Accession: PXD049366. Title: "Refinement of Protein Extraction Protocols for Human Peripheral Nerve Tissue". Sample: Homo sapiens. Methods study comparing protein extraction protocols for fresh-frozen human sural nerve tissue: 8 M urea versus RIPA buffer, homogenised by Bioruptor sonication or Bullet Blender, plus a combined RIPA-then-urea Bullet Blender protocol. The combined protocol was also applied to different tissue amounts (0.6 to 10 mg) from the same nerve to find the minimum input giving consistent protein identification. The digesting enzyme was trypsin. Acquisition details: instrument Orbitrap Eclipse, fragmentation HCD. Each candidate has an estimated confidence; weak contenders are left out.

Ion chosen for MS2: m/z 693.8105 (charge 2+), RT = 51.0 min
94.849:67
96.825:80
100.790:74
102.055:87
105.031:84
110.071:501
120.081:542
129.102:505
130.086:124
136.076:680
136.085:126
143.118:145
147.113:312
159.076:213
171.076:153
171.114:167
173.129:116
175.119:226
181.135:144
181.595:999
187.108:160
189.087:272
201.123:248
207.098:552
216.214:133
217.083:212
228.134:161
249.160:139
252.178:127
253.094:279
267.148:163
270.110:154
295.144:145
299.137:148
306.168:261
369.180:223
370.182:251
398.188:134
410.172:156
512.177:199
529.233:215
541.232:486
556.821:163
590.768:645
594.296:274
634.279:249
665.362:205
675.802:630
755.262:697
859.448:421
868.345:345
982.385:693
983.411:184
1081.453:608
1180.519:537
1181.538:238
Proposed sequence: HDSGDQDINVVST
Conf.: 99%
Mods: none
Calculated mass: 1385.6059 Da
From protein: 5'-nucleotidase (NT5E, P21589)
Taxon: Homo sapiens
Cleavage: one end was not made by the enzyme
Order not shown by the fragments: H1-D2, S3-D5, Q6-D7
Fragment matches: y1-H2O 102.055 | imm. H 110.071 | y2-H2O 189.087 | y2 207.098 | b2 253.094 | y3 306.168 | b5 512.177 | b10^2 541.232 | b11^2 590.768 | b12^2 634.279 | b7 755.262 | b8 868.345 | b9 982.385 | b10 1081.453 | b11 1180.519